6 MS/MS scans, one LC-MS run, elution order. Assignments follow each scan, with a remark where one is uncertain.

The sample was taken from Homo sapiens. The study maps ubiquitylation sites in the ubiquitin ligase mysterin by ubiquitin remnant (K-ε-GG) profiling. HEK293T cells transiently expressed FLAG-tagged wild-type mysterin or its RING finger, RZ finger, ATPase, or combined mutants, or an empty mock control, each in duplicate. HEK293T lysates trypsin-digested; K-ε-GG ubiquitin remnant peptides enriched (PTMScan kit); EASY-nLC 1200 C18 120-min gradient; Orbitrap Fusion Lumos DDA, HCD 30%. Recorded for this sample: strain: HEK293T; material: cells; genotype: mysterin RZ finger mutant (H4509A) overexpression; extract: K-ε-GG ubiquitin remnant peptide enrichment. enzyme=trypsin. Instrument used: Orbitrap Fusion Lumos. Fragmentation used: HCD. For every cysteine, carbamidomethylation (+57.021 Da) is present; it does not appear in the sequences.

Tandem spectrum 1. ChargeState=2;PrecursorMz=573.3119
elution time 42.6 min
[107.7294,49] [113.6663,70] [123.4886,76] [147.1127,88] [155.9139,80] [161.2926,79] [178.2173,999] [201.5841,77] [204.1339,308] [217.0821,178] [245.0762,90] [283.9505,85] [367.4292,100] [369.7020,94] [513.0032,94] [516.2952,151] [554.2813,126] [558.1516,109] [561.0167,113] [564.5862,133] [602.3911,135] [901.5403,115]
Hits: {"DEGK(+114.04)TIAIGK": "high"}
Modified residues: a diglycine remnant of ubiquitin on K4
Precursor mass error: +0.4 ppm
Backbone bonds with an ion: 4 of 9
Measured neutral mass: 1144.609 Da
Identified fragments: 147.11 y1; 204.13 y2; 217.08 a2; 245.08 b2; 602.39 y6; 901.54 y8

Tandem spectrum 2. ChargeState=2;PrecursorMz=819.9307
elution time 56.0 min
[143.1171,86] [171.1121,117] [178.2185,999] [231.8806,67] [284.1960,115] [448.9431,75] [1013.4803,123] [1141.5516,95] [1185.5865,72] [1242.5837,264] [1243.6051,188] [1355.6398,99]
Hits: {"AVLLTQDTK(+114.04)CFTK": "high", "AVLLTQDTKCFTK(+114.04)": "very low"}
Too few site-determining ions to place the modification firmly.
Modified residues: a diglycine remnant of ubiquitin on K9
Precursor mass error: +1.3 ppm
Backbone bonds with an ion: 5 of 12
Protein match: tRNA (guanine(6)-N(2))-methyltransferase THUMP3 (THUMPD3, Q9BV44)
Measured neutral mass: 1637.847 Da
Identified fragments for the first candidate: 143.12 a2; 171.11 b2; 284.20 b3; 1013.48 y7; 1141.55 y8; 1242.58 y9; 1355.64 y10

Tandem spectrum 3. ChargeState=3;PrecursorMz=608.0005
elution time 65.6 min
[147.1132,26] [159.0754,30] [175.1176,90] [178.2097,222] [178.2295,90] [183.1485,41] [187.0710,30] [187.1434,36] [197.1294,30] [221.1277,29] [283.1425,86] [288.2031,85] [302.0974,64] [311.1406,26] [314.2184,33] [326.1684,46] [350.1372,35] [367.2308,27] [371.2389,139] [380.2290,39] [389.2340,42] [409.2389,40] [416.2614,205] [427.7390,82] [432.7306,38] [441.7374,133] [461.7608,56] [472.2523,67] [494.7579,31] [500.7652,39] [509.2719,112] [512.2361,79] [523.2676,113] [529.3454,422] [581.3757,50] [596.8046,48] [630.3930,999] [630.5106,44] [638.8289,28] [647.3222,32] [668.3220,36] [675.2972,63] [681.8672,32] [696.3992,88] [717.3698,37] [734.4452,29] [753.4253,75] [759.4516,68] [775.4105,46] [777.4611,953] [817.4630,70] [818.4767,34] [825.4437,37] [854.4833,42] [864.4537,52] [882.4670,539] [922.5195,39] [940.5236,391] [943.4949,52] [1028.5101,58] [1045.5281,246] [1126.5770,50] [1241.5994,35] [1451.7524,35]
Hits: {"K(+114.04)KPLDGEYFTLQIR": "low", "KK(+114.04)PLDGEYFTLQIR": "very low"}
Too few site-determining ions to place the modification firmly.
Protein match: Cellular tumor antigen p53 (TP53, P04637)
Measured neutral mass: 1820.980 Da
Identified fragments for the first candidate: 159.08 int GE-CO; 175.12 y1; 187.07 int GE; 283.14 int YF-CO; 288.20 y2; 302.10 int DGE; 311.14 int YF; 326.17 int PLD; 350.14 int GEY; 371.24 b2; 380.23 y6-H2O++; 389.23 y6++; 416.26 y3; 432.73 b7-H2O++; 441.74 b7++; 461.76 y7-H2O++; 512.24 int PLDGE; 523.27 b8++; 529.35 y4; 581.38 b4; 596.80 b9++; 630.39 y5; 647.32 b10++; 675.30 int PLDGEY; 696.40 b5; 717.37 y12-H2O++; 753.43 b6; 759.45 y6-H2O; 777.46 y6; 864.45 b7-H2O; 882.47 b7; 922.52 y7-H2O; 940.52 y7; 1028.51 b8-NH3; 1045.53 b8; 1451.75 y12

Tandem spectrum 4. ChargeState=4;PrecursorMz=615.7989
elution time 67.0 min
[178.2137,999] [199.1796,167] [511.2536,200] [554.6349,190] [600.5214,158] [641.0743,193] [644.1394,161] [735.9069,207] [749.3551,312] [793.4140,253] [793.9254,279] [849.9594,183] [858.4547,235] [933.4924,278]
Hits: {"EAMEDGEIDGNKVTLDWAK(+114.04)PK": "very low", "EAMEDGEIDGNKVTLDWAKPK(+114.04)": "very low"}
Too few site-determining ions to place the modification firmly.
Measured neutral mass: 2459.166 Da
Identified fragments for the first candidate: 735.91 y12++; 793.41 y13++; 849.96 y14++; 858.45 y6

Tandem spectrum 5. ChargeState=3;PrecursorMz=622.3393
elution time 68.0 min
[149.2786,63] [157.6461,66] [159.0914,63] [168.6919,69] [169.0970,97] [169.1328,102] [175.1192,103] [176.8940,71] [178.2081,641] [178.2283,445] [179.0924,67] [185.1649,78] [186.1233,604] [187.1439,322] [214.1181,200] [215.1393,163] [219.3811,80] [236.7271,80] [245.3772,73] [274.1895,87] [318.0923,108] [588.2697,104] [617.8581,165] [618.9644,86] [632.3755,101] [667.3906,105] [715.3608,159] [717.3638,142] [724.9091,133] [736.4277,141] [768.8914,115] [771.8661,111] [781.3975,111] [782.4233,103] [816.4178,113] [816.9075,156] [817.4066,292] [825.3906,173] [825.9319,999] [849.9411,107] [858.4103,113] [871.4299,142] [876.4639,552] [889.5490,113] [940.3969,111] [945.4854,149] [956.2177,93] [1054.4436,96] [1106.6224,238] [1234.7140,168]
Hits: {"LTSDDVKEQIYKLAK(+114.04)": "high", "LTSDDVKEQIYK(+114.04)LAK": "very low"}
Too few site-determining ions to place the modification firmly.
Modified residues: a diglycine remnant of ubiquitin on K15
Precursor mass error: +1.0 ppm
Backbone bonds with an ion: 8 of 14
Protein match: Small ribosomal subunit protein uS15 (RPS13, P62277)
Measured neutral mass: 1863.996 Da
Identified fragments for the first candidate: 187.14 a2; 215.14 b2; 318.09 int SDD; 617.86 y9++; 667.39 y10++; 724.91 y11++; 736.43 y5; 782.42 y12++; 825.93 y13++; 876.46 y14++; 1106.62 y8; 1234.71 y9

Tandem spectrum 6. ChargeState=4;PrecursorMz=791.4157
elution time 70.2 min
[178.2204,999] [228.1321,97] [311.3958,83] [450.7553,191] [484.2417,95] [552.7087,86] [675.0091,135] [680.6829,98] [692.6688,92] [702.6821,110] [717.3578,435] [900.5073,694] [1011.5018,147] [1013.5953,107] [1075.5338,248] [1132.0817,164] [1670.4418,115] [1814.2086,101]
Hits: {"LNNK(+114.04)SVILEGDREHSSGAQIPVDLSELK": "low"}
Measured neutral mass: 3161.634 Da
Identified fragments: 228.13 b2; 450.76 y8++; 717.36 b19+++; 900.51 y8; 1011.50 b18++; 1013.60 y9; 1075.53 b19++; 1132.08 b20++